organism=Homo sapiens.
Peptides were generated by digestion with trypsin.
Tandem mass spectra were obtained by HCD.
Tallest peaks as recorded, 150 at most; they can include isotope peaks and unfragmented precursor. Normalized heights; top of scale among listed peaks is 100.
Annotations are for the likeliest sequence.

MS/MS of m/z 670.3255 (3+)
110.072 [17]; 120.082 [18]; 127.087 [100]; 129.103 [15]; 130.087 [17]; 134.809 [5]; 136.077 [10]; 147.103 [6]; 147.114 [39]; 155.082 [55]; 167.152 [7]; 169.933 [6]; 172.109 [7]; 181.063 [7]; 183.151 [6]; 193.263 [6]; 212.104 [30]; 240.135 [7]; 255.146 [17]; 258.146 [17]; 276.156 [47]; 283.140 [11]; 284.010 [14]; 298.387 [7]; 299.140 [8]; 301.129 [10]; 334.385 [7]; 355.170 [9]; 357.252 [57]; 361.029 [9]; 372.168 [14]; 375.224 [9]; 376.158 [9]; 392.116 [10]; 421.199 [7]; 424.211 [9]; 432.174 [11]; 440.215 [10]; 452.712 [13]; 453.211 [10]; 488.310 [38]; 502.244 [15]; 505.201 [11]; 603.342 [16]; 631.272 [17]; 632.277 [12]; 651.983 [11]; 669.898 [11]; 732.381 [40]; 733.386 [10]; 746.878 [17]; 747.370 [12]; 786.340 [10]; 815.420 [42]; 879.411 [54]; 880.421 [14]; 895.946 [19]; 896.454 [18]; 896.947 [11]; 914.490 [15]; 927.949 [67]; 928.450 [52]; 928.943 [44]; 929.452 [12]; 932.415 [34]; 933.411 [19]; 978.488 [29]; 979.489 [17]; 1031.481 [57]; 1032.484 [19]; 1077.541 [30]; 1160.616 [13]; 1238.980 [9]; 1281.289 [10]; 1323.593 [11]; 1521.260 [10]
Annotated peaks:
147.114 y1
276.156 y2
375.224 y3
488.310 y4
603.342 y5
732.381 y6
879.411 y7
440.215 y7++
978.488 y8
1077.541 y9
746.878 y12++
927.949 y16++
155.082 b2
212.104 b3
283.140 b4
932.415 b9
1031.481 b10
129.103 y1-H2O
130.087 y1-NH3
258.146 y2-H2O
815.420 y7-CH4SO
914.490 y8-CH4SO
895.946 y16-CH4SO++
127.087 a2
255.146 a4
301.129 int YH
372.168 int AYH
376.158 int VM[+15.9949]E
392.116 int M[+15.9949]ED
432.174 int YHM
505.201 int M[+15.9949]EDL
110.072 imm. H
120.082 imm. F
136.077 imm. Y
733.386 y6 M+1
880.421 y7 M+1
896.454 y16-CH4SO++ M+1
928.450 y16++ M+1
933.411 b9 M+1
979.489 y8 M+1
1032.484 b10 M+1
Leading candidate: GPGAAYHMFVVM[+15.9949]EDLVEK - firm
Modifications: oxidation on M12 | Monoisotopic mass: 2007.9434 Da | Error: +5.6 ppm | Cleavages seen: 13 of 17 | Protein: Intraflagellar transport protein 57 homolog (IFT57, Q9NWB7) | Location: 33-50 | Precursor neutral mass: 2007.955 Da | Order taken from the database: G1-P2, A5-Y6, H7-F9